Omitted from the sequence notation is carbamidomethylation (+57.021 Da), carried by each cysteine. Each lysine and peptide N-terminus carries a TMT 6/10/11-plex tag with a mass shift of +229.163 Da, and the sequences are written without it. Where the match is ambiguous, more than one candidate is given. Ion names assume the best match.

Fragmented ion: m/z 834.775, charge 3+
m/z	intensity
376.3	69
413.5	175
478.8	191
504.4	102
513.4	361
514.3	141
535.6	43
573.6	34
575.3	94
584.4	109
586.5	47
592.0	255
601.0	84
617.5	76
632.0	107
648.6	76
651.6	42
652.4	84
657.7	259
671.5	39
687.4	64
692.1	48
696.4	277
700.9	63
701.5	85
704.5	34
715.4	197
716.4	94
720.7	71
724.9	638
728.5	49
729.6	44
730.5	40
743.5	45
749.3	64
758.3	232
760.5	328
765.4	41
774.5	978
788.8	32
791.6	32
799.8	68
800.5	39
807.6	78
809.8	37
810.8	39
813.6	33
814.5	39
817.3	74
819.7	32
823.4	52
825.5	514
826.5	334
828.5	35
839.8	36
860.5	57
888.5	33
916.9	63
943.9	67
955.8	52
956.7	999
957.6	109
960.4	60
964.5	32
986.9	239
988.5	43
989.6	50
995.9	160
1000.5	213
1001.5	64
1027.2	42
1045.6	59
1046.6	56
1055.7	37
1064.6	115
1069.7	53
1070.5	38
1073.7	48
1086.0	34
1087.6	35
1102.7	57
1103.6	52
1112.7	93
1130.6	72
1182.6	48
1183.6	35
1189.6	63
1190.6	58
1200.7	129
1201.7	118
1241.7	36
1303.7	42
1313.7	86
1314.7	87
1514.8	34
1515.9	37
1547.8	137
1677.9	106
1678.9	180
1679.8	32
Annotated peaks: 513.4 (y4), 584.4 (y5 +A), 671.5 (y6 +S), 728.5 (y7 +G), 825.5 (y8 +P), 413.5 (y8++), 988.5 (y9 +Y), 1045.6 (y10 +G), 1102.7 (y11 +G), 1189.6 (y12 +S), 715.4 (b4), 828.5 (b5 +L), 1000.5 (b7 +N[Deamidated]G), 1087.6 (b8 +S), 1200.7 (b9 +I), 601.0 (b9++), 1313.7 (b10 +L), 1514.8 (b13 +SGG), 758.3 (b13++), 1677.9 (b14 +Y), 995.9 (b18++), 1069.7 (b8-H2O), 1182.6 (b9-H2O), 687.4 (a4), 800.5 (a5), 514.3 (y4 isotope), 716.4 (b4 isotope), 826.5 (y8 isotope), 1001.5 (b7 isotope), 1190.6 (y12 isotope), 1201.7 (b9 isotope), 1314.7 (b10 isotope), 1515.9 (b13 isotope)
Likeliest peptide: ENLELN[Deamidated]GSILSGGYPGSAPLQR, probability 0.98
Calculated monoisotopic mass: 2501.2965 Da; Cleavages seen: 14 of 21; Protein's organism: Homo sapiens; Order taken from the database: E1-E4, N6-G7, P19-R22

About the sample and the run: Species of origin: Homo sapiens. Recorded for this sample: run type: fraction series; strain: Jurkat; material: cells; health: T-cell acute lymphoblastic leukemia cell line; time: 4 hours; tmt channels: vehicle (DMSO) x3, ALV1 1 µM, ALV2 1 µM; fraction: 24. The proteins underwent trypsin digestion. Spectra were recorded on Orbitrap Fusion Lumos using CID fragmentation. Low-resolution MS/MS; allow 0.5 m/z on fragment masses.